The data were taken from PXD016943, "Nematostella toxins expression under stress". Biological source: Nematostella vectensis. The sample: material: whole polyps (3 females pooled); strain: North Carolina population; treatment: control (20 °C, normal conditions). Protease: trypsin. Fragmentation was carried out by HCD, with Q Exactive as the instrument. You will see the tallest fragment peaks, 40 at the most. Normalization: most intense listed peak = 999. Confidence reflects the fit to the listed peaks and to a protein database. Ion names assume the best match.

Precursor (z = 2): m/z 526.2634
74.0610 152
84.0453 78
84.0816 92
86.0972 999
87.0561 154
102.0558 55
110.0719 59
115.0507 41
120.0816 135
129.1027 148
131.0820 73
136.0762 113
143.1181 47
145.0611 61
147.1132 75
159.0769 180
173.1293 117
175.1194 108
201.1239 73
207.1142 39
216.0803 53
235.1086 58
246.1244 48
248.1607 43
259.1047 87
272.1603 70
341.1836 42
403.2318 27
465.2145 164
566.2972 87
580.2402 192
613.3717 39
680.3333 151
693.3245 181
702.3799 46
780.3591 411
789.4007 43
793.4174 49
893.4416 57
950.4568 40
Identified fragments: 74.0610 -> a1 | 84.0816 -> imm. K-NH3 | 86.0972 -> imm. L/I | 129.1027 -> y1-H2O | 131.0820 -> a2 | 147.1132 -> y1 | 159.0769 -> b2 | 173.1293 -> int. LS-CO | 201.1239 -> int. LS | 248.1607 -> y2 | 272.1603 -> b3 | 341.1836 -> b4-H2O | 465.2145 -> y4 | 580.2402 -> y5 | 693.3245 -> y6 | 780.3591 -> y7 | 893.4416 -> y8 | 950.4568 -> y9
Rank 1: TGLSLDGC(+57.02)TK
Estimated confidence: firm, 99%
Chemical formula: C42H74N12O17S
Theoretical neutral mass: 1050.5016 Da
Backbone bonds with an ion: 8 of 9
Protein: Trypsin-containing gene product A (trypsin A, A0A1T4JH19)
Precursor neutral mass: 1050.512 Da
Order taken from the database: G7-C8